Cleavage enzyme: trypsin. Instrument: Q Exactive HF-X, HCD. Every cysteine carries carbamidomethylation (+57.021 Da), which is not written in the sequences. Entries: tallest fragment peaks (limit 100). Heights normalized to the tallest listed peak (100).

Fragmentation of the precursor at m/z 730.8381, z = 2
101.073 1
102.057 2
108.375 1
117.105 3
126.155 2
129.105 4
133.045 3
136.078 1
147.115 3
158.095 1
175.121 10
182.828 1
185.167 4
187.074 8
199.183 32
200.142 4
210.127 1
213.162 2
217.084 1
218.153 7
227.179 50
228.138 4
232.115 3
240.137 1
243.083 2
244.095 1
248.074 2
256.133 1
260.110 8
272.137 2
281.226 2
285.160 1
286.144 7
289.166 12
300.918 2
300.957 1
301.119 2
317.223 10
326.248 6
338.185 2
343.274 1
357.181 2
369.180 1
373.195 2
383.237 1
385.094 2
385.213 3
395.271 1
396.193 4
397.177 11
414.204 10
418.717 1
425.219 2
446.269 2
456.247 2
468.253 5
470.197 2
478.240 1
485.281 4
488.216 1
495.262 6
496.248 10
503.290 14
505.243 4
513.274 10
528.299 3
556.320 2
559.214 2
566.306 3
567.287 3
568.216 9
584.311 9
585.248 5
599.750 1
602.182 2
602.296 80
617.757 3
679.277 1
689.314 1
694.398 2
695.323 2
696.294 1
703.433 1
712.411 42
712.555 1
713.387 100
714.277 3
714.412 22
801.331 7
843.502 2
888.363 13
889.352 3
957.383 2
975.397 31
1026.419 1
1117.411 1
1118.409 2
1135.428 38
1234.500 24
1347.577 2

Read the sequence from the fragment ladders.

In neutral form, the 2+ precursor at m/z 730.8381 has a mass of 1459.662 Da.

From a start of water plus a proton (19.018), the y ions read from the C-terminal end:
y1 175.121: +156.103 = R
y2 338.185: +163.064 = Y
y3 425.219: +87.034 = S
y4 585.248: +160.029 = C(+57.02)
y6 801.331: +216.083 = a gap that could be D + T, or E + S
y7 888.363: +87.032 = S
y8 975.397: +87.034 = S
y9 1135.428: +160.031 = C(+57.02)
y10 1234.500: +99.072 = V
y11 1347.577: +113.077 = L/I
Last y ion to MH+: 113.09 = L/I

b series from the N-terminal end, starting value H+ (1.007):
b2 227.179: +226.172 = a mass that would fit L/I + L/I
b3 326.248: +99.069 = V

Reading, N- to C-terminus: LLVCSS{216.083}CSYR (unresolved stretches are given as masses). Leu and Ile weigh the same, so both are written L.

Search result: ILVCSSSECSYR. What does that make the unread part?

216.083 Da is SE, whose residues add up to 216.075.
Peptide mass: 1459.644 Da (calculated).

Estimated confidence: very high, 99%
Assigned peaks:
175.121	y1
338.185	y2
425.219	y3
585.248	y4
801.331	y6
888.363	y7
975.397	y8
1135.428	y9
568.216	y9++
1234.500	y10
617.757	y10++
1347.577	y11
227.179	b2
326.248	b3
158.095	y1-NH3
957.383	y8-H2O
1117.411	y9-H2O
1118.409	y9-NH3
559.214	y9-H2O++
199.183	a2
373.195	internal LVC
102.057	Imm-E
133.045	Imm-C(cam)
136.078	Imm-Y